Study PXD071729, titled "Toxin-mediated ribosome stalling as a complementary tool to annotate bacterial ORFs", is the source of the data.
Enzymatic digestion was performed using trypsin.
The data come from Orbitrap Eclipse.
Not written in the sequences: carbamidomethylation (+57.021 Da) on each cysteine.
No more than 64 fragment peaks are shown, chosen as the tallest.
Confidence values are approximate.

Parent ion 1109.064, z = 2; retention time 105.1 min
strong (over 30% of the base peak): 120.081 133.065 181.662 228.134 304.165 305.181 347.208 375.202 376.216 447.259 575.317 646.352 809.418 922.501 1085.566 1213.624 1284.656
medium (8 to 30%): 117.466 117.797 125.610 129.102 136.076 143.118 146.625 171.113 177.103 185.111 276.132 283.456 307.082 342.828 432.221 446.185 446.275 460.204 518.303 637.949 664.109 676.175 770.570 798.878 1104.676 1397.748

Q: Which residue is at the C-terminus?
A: It is lysine (K).

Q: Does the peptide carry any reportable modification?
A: No.

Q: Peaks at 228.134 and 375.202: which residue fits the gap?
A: Spacing 147.068 -> phenylalanine (F), residue mass 147.068.

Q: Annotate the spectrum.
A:
m/z 305.181: y3+
m/z 376.216: y4+
m/z 447.259: y5+
m/z 575.317: y7+
m/z 646.352: y8+
m/z 809.418: y9+
m/z 922.501: y10+
m/z 1085.566: y11+
m/z 1213.624: y12+
m/z 1284.656: y13+
m/z 1397.748: y14+
m/z 171.113: b2+
m/z 228.134: b3+
m/z 375.202: b4+
m/z 129.102: y1-H2O+
m/z 143.118: a2+
m/z 347.208: a4+
m/z 304.165: internal-VGF
m/z 120.081: imm. F
m/z 136.076: imm. Y

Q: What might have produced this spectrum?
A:
  AVGFVGSSDIAQYIYAGAAATGK: 99%